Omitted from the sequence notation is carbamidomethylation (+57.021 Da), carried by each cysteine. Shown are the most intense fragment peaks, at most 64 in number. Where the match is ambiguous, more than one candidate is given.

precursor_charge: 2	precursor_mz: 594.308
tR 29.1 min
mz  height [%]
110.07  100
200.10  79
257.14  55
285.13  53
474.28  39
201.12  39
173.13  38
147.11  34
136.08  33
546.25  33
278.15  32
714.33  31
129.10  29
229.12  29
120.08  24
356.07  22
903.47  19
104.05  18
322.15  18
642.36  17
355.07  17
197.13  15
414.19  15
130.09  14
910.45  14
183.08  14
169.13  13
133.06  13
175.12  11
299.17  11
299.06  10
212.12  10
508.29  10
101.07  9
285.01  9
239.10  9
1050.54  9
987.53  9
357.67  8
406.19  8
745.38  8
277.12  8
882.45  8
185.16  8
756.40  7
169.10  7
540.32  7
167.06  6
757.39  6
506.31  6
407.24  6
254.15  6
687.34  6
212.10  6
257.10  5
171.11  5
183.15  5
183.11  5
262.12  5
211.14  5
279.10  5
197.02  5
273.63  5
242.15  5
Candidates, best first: {"HFFNPAPVMK": "99%"}
PTMs: none
Molecular formula: C57H82N14O12S
Monoisotopic mass: 1186.5957 Da
Bond coverage: 8 of 9
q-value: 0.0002
Identified fragments: imm(M) (104.05), imm(H) (110.07), imm(F) (120.08), y1-H2O (129.10), y1-NH3 (130.09), y1 (147.11), internal PA (169.10), internal PV-CO (169.13), internal PV (197.13), internal NP (212.10), a2 (257.14), internal FN (262.12), y2 (278.15), b2 (285.13), b5(2+) (322.15), b6(2+) (357.67), b7(2+) (406.19), b3-H2O (414.19), y4 (474.28), b4 (546.25), y6 (642.36), b6 (714.33), y8 (903.47), b8 (910.45), y9 (1050.54)

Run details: Proteolytic enzyme: trypsin. Acquisition details: instrument Q Exactive HF, fragmentation HCD.